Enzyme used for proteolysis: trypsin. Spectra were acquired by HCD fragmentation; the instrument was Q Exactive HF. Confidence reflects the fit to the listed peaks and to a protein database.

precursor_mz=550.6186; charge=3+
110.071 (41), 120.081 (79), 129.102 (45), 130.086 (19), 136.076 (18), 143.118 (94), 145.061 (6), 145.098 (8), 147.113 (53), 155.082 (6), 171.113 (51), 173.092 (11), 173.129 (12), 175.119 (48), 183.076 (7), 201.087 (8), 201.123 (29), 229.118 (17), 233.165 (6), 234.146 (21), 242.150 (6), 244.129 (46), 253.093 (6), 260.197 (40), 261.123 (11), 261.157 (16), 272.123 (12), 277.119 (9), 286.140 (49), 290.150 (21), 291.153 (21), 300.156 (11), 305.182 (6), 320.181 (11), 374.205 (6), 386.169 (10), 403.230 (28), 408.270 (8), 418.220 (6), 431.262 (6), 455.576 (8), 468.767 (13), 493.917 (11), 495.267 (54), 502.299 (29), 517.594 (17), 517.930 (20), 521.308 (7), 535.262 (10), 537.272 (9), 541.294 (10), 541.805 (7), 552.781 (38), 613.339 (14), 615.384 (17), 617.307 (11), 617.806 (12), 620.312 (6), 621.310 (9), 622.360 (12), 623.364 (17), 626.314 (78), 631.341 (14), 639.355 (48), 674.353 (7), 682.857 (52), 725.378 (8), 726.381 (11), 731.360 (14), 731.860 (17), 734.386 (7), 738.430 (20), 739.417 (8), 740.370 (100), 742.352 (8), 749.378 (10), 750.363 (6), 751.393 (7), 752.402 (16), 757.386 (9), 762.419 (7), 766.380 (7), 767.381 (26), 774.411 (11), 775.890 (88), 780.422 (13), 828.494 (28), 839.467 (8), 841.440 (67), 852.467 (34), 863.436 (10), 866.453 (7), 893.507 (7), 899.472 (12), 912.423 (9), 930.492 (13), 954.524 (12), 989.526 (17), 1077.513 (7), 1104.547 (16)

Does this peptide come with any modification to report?
None.

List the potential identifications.
VADLFDHNVHVLDR (prob. 99%)

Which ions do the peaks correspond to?
740.370 -> y12^2+, 143.118 -> a2, 775.890 -> y13^2+, 120.081 -> imm(F), 626.314 -> y10^2+, 495.267 -> y8^2+, 682.857 -> y11^2+, 171.113 -> b2, 286.140 -> b3, 639.355 -> y5, 175.119 -> y1, 110.071 -> imm(H), 552.781 -> y9^2+, 852.467 -> y7, 502.299 -> y4, 201.123 -> internal DL-CO, 403.230 -> y3, 767.381 -> y13-NH3^2+, 738.430 -> y6, 517.930 -> y13^3+ isotope, 229.118 -> internal DL, 517.594 -> y13^3+, 989.526 -> y8, 731.860 -> y12-NH3^2+, 1104.547 -> y9, 261.157 -> internal LF, 731.360 -> y12-H2O^2+, 617.806 -> y10-NH3^2+, 617.307 -> y10-H2O^2+, 493.917 -> y12^3+, 300.156 -> internal ADL, 320.181 -> y5^2+, 912.423 -> b8, 455.576 -> y11^3+, 233.165 -> internal LF-CO, 253.093 -> internal DH